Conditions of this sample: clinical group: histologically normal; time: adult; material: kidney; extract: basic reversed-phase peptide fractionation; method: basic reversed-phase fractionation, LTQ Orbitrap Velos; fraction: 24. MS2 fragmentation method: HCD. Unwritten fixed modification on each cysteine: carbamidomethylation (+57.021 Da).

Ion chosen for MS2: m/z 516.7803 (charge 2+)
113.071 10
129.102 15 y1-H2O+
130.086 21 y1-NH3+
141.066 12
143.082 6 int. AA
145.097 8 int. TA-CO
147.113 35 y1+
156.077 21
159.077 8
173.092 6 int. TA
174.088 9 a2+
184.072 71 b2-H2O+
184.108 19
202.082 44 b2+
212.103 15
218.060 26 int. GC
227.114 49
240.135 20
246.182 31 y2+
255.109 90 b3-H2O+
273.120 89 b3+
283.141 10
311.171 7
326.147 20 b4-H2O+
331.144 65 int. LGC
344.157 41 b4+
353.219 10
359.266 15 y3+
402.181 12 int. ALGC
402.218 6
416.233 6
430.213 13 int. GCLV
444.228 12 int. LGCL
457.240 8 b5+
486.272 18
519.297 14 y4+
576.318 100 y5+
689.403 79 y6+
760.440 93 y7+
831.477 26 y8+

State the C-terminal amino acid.
It is lysine (K).

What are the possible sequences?
(carb)-GTAALGCLVK
Assignment confidence: almost certain